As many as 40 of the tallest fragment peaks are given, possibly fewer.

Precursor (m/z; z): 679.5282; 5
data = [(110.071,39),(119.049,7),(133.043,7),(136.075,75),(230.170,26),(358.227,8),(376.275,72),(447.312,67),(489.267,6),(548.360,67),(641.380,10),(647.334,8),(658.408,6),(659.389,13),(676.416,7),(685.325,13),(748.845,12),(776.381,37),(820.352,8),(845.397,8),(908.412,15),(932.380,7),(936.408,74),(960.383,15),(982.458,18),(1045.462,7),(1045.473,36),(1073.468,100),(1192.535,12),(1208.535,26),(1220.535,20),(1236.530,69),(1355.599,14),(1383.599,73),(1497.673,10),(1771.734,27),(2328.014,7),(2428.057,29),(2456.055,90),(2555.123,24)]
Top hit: (+229.16)-QMGTEC(+57.02)HYFIC(+57.02)DVGNREEVYQTAK(+229.16) 99%
Share of listed intensity explained: 89% | Backbone bonds with an ion: 16 of 23 | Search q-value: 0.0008 | Protein match: Short-chain dehydrogenase/reductase 3 (DHRS3, O75911) | Location: 85-108 | Taxon: Homo sapiens | Observed mass: 3392.605 Da | Residues the ladder does not order: G3-T4, C11-D12, V13-E18
Peaks accounted for:
110.071: immonium H
133.043: immonium C(cam)
136.075: immonium Y
230.170: cleaved tag
358.227: b1
376.275: y1
447.312: y2
489.267: b2
548.360: y3
647.334: b4
658.408: y4-H2O
659.389: y4-NH3
676.416: y4
748.845: b10++
776.381: b5
820.352: b11-NH3++
908.412: a6
936.408: b6
1045.473: a7
1073.468: b7
1208.535: a8
1236.530: b8
1355.599: a9
1383.599: b9
1771.734: b12
2428.057: a18
2456.055: b18
2555.123: b19

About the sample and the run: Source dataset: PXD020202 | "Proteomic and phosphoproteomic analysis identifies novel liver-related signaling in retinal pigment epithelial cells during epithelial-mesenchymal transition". The sample material stems from Homo sapiens. Sample details: strain: hiPSC-derived retinal pigment epithelium (from IMR-90 fibroblast iPSCs); material: cells. The peptides come from proteins digested with trypsin. The spectra were recorded on Q Exactive. Fragment peaks have been charge-reduced to 1+ wherever their charge could be determined.